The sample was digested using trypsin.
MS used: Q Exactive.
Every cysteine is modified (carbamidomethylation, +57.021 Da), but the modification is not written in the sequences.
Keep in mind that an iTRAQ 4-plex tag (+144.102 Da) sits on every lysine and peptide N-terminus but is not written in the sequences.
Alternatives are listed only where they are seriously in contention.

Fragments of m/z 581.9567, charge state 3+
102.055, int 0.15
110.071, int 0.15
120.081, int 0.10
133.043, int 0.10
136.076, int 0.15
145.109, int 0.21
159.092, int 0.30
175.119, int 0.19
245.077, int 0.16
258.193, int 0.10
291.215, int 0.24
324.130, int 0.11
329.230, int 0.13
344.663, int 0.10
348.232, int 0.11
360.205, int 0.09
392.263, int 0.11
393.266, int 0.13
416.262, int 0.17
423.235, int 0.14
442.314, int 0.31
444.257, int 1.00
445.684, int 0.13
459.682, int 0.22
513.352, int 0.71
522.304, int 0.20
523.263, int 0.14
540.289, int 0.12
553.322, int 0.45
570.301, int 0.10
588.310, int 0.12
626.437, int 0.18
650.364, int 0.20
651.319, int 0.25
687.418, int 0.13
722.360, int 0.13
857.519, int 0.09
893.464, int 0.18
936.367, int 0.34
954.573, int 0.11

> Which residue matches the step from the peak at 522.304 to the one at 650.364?
The peaks are 128.060 apart, matching glutamine (Q) with residue mass 128.059.

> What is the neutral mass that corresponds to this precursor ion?
1742.848 Da, calculated as (m/z − 1.00728) × 3.

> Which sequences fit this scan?
1. QSYQAEGWQVFTR, probability 0.99

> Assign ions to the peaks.
175.119 y_1 | 423.235 y_3 | 522.304 y_4 | 650.364 y_5 | 893.464 y_7 | 523.263 b_3 | 651.319 b_4 | 722.360 b_5 | 102.055 imm. E | 120.081 imm. F | 136.076 imm. Y | 159.092 imm. W | 145.109 intact tag